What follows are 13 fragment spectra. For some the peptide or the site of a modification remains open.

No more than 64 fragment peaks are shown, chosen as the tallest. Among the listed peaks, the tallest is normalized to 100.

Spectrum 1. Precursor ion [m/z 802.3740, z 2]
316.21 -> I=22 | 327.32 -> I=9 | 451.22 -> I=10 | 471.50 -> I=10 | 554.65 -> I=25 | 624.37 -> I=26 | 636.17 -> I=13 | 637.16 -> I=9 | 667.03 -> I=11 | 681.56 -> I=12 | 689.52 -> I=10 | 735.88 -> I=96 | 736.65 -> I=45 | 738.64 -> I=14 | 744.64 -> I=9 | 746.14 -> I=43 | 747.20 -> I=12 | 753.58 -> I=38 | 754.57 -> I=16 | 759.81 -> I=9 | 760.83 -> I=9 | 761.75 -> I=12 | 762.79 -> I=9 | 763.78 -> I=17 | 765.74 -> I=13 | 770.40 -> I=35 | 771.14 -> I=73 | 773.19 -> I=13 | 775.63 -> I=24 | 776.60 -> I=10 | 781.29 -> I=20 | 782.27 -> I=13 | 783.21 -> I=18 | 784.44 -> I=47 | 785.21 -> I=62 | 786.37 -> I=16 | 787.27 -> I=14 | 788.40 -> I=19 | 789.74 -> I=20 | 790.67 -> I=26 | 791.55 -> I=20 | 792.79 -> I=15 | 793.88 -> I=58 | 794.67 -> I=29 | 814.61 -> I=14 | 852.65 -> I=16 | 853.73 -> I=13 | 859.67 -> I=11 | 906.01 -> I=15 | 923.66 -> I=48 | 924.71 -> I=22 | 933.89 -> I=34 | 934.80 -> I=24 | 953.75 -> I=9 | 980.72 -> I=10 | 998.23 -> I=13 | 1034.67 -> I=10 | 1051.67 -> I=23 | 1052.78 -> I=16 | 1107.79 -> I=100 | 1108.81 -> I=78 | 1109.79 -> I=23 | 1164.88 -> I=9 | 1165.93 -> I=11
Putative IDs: {"EGM[Oxidation]YPGTSTYVNLR": "highly likely"}
PTMs: oxidation on M3 | Molecular formula: C69H106N18O24S
Peak assignments: 316.21: b3-H2O; 852.65: y7; 1107.79: y10; 1108.81: y10+i

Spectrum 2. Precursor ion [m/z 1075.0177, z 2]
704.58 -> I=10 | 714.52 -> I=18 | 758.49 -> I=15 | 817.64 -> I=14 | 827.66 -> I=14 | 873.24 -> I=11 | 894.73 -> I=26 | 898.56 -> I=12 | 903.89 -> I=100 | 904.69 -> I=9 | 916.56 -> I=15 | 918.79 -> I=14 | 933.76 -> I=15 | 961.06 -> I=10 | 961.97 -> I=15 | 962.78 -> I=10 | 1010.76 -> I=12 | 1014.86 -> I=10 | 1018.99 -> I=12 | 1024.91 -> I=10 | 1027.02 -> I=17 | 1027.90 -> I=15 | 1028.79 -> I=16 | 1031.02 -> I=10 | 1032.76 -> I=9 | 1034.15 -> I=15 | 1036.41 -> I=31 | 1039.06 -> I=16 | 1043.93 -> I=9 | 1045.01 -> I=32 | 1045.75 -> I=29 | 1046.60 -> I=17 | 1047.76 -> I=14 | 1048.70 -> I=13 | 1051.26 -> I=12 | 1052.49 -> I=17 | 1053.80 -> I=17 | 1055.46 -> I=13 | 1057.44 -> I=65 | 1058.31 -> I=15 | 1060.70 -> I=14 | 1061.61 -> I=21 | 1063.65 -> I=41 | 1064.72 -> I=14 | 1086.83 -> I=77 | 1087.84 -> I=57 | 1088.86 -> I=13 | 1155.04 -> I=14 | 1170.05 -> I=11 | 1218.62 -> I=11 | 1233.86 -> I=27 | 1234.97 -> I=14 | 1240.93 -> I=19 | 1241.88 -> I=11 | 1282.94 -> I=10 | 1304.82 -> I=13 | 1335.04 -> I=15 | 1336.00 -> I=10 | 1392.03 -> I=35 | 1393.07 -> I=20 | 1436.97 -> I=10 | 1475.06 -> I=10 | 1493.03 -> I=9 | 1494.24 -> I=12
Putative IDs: {"DLDPESTGTFPATLAELTDR": "almost certain"}
PTMs: none | Molecular formula: C92H145N23O36
Peak assignments: 704.58: y6; 758.49: b7; 817.64: y7; 898.56: b9-H2O; 903.89: y17(2+); 916.56: b9; 918.79: y8; 1063.65: b10; 1064.72: b10+i; 1086.83: y10; 1087.84: y10+i; 1233.86: y11; 1234.97: y11+i; 1392.03: y13; 1393.07: y13+i; 1493.03: y14

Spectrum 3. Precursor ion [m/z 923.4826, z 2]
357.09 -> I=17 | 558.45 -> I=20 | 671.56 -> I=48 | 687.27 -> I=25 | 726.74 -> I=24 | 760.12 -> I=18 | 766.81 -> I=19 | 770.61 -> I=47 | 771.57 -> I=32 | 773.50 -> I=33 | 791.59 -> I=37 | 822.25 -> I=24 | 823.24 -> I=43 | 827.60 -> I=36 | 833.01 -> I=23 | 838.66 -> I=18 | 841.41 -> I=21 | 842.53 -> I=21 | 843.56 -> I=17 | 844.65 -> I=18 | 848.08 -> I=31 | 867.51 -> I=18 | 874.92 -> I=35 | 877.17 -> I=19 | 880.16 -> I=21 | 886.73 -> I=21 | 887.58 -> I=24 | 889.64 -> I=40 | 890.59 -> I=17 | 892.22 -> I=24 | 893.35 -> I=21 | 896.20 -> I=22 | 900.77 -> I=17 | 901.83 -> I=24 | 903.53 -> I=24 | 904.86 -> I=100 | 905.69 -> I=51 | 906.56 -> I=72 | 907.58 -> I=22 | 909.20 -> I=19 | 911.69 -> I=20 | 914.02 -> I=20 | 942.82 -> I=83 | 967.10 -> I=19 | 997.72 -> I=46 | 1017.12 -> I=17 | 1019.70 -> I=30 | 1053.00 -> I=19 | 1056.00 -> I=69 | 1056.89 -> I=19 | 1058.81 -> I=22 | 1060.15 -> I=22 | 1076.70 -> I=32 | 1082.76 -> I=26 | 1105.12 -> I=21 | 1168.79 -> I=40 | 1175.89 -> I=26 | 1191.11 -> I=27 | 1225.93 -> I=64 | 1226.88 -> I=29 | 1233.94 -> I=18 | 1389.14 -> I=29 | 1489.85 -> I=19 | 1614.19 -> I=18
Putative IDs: {"EAQEYGLIDGVISNPLK": "almost certain"}
PTMs: none | Molecular formula: C82H132N20O28
Peak assignments: 558.45: y5; 671.56: y6; 770.61: y7; 773.50: b7-H2O; 791.59: b7; 827.60: y8; 886.73: b8-H2O; 887.58: b8-NH3; 904.86: b8; 905.69: b8+i; 942.82: y9; 1019.70: b9; 1056.00: y10; 1056.89: y10+i; 1058.81: b10-H2O; 1076.70: b10; 1168.79: y11; 1175.89: b11; 1225.93: y12; 1226.88: y12+i; 1389.14: y13; 1489.85: b14

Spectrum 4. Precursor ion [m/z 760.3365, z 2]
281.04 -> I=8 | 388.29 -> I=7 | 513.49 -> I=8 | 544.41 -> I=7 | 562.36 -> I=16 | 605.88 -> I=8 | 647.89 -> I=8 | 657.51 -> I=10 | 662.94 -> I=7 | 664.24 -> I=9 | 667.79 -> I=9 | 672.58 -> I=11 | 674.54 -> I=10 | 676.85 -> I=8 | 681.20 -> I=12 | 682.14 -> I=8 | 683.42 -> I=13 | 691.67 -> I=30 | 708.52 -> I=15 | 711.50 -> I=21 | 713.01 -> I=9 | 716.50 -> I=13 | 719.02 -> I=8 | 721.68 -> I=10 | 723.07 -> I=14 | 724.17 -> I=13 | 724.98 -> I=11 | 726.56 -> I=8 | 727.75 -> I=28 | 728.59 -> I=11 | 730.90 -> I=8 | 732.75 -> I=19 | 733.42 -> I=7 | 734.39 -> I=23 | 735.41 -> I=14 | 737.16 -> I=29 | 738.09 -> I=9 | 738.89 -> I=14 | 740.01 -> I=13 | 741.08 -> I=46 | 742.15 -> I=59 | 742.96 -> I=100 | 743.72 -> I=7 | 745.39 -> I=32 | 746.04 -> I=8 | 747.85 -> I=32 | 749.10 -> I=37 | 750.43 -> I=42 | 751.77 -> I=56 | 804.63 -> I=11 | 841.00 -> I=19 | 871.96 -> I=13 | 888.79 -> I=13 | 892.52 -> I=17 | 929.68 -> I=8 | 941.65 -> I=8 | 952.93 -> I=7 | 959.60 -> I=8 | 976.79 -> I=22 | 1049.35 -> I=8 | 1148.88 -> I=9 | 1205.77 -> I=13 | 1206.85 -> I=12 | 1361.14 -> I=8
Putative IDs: {"ANEGGDGDLENTTAR": "almost certain"}
PTMs: none | Molecular formula: C58H94N20O28
Peak assignments: 544.41: b6; 562.36: y5; 674.54: y6-NH3; 691.67: y6; 716.50: b8; 751.77: prec-H2O(2+); 804.63: y7; 941.65: b10-NH3; 959.60: y9-NH3; 976.79: y9; 1148.88: y11; 1205.77: y12; 1206.85: y12+i

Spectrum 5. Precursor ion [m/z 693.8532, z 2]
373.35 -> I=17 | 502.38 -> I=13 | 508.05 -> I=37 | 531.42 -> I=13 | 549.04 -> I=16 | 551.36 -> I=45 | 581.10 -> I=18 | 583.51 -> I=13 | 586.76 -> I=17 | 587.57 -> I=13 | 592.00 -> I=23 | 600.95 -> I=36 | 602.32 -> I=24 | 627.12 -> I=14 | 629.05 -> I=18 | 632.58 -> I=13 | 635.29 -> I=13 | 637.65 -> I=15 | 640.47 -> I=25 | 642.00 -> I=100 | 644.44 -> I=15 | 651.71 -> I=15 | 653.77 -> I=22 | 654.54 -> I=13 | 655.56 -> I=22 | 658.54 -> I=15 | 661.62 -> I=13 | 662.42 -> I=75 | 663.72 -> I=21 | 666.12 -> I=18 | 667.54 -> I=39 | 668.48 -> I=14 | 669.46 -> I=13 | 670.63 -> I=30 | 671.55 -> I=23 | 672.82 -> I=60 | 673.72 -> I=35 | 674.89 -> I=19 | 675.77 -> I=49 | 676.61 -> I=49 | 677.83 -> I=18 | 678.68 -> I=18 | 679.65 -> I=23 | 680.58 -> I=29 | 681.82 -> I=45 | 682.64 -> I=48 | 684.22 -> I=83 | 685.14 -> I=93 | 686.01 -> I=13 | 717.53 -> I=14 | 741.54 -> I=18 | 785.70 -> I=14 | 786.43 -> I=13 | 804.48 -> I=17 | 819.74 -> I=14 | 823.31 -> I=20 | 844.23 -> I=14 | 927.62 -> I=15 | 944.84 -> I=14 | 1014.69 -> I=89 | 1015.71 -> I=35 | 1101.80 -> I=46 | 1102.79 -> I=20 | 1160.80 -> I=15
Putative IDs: {"SVVSPLSDAANNGR": "almost certain"}
PTMs: none | Molecular formula: C56H95N19O22
Peak assignments: 373.35: b4; 508.05: y10(2+); 531.42: y5; 551.36: y11(2+); 583.51: b6; 600.95: y12(2+); 602.32: y6; 670.63: b7; 685.14: prec-H2O(2+); 717.53: y7; 785.70: b8; 804.48: y8; 927.62: b10; 1014.69: y10; 1015.71: y10+i; 1101.80: y11; 1102.79: y11+i

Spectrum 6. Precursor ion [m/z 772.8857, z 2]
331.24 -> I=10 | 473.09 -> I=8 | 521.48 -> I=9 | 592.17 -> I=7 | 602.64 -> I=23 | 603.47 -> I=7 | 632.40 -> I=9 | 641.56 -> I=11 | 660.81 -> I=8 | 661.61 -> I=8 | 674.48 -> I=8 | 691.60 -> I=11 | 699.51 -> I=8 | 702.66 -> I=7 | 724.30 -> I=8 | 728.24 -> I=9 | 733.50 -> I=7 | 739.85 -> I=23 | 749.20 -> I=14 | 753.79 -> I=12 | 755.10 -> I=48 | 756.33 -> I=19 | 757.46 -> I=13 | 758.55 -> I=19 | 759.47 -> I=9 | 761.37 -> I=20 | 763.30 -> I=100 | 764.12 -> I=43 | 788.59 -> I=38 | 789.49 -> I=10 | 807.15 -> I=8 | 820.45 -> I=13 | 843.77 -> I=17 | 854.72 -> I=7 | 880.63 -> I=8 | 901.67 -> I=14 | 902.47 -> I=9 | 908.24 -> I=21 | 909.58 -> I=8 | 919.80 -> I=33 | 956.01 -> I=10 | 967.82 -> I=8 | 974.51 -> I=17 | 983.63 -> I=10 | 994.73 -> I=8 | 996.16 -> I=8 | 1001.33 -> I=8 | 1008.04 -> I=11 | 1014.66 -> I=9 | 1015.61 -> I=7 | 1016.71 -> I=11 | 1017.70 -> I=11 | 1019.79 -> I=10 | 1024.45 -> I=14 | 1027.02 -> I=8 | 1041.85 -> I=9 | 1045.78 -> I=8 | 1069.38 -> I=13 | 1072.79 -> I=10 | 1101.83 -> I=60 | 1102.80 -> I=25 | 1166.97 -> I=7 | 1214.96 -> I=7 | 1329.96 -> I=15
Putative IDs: {"SQDISLLWEYYK": "almost certain"}
PTMs: none | Molecular formula: C73H105N15O22
Peak assignments: 331.24: b3; 602.64: y4; 603.47: y4+i; 788.59: y5; 789.49: y5+i; 901.67: y6; 1014.66: y7; 1015.61: y7+i; 1072.79: b9; 1101.83: y8; 1102.80: y8+i; 1214.96: y9; 1329.96: y10

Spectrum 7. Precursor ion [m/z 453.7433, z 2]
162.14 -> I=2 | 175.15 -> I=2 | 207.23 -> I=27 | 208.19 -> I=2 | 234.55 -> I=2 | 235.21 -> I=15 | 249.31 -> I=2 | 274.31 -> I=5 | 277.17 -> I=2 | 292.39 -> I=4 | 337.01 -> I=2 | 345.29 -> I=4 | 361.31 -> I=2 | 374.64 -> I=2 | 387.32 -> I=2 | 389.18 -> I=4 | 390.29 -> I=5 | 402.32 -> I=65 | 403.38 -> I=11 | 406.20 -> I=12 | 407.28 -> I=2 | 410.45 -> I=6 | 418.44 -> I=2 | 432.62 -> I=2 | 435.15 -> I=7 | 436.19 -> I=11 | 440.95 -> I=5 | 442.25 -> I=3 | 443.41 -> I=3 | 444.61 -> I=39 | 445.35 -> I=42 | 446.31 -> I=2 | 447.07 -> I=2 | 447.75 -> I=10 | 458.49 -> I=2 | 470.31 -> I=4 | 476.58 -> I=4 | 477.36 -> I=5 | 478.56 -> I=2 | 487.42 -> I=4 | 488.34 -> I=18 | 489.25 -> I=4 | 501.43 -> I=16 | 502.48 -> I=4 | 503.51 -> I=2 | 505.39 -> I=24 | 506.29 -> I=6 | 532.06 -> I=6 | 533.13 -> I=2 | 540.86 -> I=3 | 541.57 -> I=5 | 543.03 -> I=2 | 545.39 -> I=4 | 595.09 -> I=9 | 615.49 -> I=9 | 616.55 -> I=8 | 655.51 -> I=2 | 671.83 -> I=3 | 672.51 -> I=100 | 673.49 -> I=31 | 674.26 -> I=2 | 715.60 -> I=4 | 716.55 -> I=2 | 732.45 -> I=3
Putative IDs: {"SFGNVGAVR": "almost certain"}
PTMs: none | Molecular formula: C39H63N13O12
Peak assignments: 207.23: a2; 235.21: b2; 345.29: y3; 389.18: b4-NH3; 402.32: y4; 403.38: y4+i; 406.20: b4; 407.28: b4+i; 444.61: prec-H2O(2+); 477.36: a5; 487.42: b5-H2O; 488.34: b5-NH3; 489.25: b5-NH3+i; 501.43: y5; 502.48: y5+i; 505.39: b5; 506.29: b5+i; 545.39: b6-NH3; 615.49: y6; 672.51: y7; 673.49: y7+i; 732.45: b8

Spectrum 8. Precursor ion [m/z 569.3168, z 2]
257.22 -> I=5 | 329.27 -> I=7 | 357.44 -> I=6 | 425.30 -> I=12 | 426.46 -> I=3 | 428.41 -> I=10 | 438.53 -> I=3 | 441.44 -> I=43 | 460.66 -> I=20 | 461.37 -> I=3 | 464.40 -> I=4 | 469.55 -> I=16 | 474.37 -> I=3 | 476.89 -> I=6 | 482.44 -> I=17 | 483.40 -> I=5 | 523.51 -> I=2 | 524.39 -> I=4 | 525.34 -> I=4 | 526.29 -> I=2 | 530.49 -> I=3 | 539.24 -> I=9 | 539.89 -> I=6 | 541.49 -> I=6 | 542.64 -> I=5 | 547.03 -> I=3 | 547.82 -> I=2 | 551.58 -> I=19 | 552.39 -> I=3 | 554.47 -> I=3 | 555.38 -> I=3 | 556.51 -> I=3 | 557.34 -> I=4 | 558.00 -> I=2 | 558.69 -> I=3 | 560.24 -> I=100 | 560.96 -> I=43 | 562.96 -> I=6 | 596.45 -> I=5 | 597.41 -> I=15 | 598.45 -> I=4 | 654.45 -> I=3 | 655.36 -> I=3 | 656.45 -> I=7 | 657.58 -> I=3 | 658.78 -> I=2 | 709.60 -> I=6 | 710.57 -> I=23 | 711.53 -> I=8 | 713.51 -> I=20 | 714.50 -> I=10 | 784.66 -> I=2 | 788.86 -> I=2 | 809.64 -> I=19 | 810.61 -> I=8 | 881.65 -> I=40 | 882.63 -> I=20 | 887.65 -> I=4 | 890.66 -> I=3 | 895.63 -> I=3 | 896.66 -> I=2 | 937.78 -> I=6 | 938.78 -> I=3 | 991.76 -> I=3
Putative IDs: {"SLQVIDPHTK": "almost certain"}
PTMs: none | Molecular formula: C50H84N14O16
Peak assignments: 329.27: b3; 428.41: b4; 464.40: y4-H2O; 469.55: y8(2+); 482.44: y4; 483.40: y4+i; 523.51: b5-H2O; 524.39: b5-NH3; 541.49: b5; 560.24: prec-H2O(2+); 597.41: y5; 598.45: y5+i; 656.45: b6; 657.58: b6+i; 710.57: y6; 711.53: y6+i; 809.64: y7; 810.61: y7+i; 890.66: b8; 991.76: b9

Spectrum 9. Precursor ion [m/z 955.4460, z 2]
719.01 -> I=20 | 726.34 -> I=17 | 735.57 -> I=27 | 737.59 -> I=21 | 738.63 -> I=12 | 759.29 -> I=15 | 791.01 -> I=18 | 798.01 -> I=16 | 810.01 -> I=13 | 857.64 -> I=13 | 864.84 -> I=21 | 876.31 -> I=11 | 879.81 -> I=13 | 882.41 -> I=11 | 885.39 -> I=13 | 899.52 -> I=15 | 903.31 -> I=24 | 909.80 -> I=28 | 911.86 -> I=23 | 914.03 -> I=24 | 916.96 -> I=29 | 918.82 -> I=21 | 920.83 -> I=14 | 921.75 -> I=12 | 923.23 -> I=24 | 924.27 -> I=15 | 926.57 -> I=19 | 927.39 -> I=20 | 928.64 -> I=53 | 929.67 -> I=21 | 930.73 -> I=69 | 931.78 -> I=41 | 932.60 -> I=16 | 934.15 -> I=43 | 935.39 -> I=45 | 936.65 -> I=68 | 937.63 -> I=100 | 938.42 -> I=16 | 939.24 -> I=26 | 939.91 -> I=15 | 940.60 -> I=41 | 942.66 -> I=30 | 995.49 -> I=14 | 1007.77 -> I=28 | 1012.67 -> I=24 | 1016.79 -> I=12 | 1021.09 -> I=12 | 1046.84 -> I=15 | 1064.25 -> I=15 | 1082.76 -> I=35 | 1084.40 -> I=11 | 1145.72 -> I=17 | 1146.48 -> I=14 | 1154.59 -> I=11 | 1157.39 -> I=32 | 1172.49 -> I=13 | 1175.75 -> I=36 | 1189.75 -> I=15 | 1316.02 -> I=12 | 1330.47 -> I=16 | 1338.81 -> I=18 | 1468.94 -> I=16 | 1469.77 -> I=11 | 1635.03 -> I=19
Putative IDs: {"EAELEQQM[Oxidation]AESTTAVTR": "highly likely"}
PTMs: oxidation on M8 | Molecular formula: C76H128N22O33S
Peak assignments: 735.57: y7; 864.84: y8; 935.39: y9; 1046.84: b9; 1082.76: y10; 1175.75: b10; 1338.81: y12; 1635.03: b15

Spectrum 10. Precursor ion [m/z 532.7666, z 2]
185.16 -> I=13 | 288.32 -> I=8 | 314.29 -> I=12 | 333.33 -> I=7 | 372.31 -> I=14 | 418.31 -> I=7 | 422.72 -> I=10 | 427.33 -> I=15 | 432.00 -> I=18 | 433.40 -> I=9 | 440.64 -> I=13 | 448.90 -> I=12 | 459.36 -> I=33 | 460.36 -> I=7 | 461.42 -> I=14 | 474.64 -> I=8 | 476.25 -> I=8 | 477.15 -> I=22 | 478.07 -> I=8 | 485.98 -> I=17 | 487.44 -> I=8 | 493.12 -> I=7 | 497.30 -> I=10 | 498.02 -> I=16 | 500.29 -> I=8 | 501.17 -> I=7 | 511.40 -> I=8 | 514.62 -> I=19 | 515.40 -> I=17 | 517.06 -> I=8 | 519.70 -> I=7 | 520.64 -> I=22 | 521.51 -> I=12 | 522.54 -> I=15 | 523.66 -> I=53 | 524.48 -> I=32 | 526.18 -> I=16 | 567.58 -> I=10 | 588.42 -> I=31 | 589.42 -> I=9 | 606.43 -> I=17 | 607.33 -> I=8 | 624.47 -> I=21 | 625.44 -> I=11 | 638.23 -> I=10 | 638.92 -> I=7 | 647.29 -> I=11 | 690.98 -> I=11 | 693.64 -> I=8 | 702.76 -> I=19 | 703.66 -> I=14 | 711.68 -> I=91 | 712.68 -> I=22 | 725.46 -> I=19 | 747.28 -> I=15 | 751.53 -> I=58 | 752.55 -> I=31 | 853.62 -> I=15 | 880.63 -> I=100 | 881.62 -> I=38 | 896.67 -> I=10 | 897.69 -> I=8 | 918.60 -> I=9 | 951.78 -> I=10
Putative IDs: {"LAEYESPQK": "almost certain"}
PTMs: none | Molecular formula: C47H73N11O17
Peak assignments: 185.16: b2; 314.29: b3; 372.31: y3; 459.36: y4; 476.25: y8(2+); 523.66: prec-H2O(2+); 588.42: y5; 589.42: y5+i; 606.43: b5; 607.33: b5+i; 751.53: y6; 752.55: y6+i; 880.63: y7; 881.62: y7+i; 918.60: b8

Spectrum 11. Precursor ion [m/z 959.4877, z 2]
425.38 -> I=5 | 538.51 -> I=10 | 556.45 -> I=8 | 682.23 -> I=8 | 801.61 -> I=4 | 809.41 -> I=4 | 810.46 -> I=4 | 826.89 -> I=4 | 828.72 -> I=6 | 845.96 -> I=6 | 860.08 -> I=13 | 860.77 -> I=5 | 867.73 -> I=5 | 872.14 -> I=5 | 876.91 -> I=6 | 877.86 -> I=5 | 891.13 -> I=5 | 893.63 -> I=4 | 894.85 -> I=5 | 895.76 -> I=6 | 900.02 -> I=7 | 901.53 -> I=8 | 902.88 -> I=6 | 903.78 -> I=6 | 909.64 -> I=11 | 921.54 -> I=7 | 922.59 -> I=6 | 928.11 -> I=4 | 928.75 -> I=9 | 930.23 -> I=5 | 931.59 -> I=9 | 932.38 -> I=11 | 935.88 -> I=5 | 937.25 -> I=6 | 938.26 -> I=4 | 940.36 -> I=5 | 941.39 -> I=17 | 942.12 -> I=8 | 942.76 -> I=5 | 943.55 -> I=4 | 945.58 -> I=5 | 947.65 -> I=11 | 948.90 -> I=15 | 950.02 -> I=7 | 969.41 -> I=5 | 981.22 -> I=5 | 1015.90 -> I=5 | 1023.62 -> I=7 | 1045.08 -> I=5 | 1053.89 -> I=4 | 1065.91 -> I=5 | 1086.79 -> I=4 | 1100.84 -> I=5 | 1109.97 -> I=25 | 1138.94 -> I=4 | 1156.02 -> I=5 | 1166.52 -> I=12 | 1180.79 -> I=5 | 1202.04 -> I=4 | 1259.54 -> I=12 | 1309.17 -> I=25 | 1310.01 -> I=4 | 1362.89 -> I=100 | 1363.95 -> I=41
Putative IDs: {"VEITIPELNPEMDVYR": "about even"}
Peak assignments: 425.38: b4-H2O; 538.51: b5-H2O; 556.45: b5; 682.23: y11(2+); 867.73: a8; 895.76: b8; 909.64: y7; 1023.62: y8; 1362.89: y11; 1363.95: y11+i

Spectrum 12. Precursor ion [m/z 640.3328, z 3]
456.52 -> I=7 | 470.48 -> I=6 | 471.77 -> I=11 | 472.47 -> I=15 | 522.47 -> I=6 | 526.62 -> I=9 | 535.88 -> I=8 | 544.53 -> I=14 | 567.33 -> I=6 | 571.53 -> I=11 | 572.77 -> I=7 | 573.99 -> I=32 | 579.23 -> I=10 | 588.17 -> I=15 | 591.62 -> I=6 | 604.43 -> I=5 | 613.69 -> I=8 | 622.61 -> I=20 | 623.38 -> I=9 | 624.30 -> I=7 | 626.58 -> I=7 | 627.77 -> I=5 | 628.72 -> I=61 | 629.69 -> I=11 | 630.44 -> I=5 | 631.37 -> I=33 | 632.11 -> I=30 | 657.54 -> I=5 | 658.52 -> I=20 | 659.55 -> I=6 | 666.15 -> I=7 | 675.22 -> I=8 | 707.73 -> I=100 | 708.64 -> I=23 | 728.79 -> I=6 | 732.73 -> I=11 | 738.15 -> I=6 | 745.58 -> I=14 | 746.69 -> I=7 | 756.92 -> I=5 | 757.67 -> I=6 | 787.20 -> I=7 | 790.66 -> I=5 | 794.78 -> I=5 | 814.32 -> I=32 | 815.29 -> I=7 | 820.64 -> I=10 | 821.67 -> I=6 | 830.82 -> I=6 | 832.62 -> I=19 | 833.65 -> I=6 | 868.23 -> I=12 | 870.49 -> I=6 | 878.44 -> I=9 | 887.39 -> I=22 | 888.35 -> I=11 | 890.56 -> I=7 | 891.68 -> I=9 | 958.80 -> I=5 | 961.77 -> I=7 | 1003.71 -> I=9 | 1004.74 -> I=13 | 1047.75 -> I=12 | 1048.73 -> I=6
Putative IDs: {"GKENLTMLAESSSDPVLK": "highly likely"}
PTMs: none | Molecular formula: C81H139N21O30S
Peak assignments: 456.52: y4; 472.47: y9-H2O(2+); 544.53: b10(2+); 571.53: y5; 588.17: b11(2+); 622.61: b12-H2O(2+); 631.37: b12(2+); 658.52: y6; 659.55: y6+i; 732.73: b14(2+); 745.58: y7; 746.69: y7+i; 832.62: y8; 833.65: y8+i; 887.39: b17(2+); 961.77: y9

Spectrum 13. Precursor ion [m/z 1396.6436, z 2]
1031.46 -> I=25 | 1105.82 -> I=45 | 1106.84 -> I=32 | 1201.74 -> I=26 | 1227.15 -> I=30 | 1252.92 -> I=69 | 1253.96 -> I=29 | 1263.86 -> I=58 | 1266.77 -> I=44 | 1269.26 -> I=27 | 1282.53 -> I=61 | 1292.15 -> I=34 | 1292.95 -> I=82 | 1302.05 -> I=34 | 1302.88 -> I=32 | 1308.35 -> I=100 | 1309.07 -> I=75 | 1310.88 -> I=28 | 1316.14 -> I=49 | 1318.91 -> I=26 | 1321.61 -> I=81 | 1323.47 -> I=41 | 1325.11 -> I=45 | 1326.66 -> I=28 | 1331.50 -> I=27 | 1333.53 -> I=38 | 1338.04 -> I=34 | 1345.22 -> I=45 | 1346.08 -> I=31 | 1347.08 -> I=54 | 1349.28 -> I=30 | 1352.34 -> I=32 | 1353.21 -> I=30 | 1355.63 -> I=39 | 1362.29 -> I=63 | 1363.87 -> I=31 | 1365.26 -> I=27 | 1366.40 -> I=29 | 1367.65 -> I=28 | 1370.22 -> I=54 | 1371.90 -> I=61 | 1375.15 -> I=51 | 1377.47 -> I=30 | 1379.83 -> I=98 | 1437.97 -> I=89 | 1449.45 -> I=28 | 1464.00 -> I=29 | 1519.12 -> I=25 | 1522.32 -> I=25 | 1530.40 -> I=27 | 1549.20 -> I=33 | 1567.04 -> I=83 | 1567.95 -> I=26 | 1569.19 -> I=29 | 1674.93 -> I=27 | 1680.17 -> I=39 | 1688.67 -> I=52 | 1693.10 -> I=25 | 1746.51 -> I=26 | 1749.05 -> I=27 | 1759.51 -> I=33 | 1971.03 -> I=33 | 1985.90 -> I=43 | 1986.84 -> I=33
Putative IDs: {"NILM[Oxidation]LM[Oxidation]DSYLEGQFSNDDGTELVR": "about even"}
Peak assignments: 1105.82: y10; 1106.84: y10+i; 1252.92: y11; 1253.96: y11+i; 1437.97: y13; 1567.04: y14; 1567.95: y14+i; 1680.17: y15

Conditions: Sample species: Selaginella moellendorffii. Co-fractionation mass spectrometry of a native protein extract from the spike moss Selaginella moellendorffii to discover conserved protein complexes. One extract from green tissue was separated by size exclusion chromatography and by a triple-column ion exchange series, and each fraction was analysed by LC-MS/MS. For digestion, trypsin was used. The spectra were recorded on Orbitrap Fusion Lumos. Expect fragment mass errors of up to 0.5 m/z.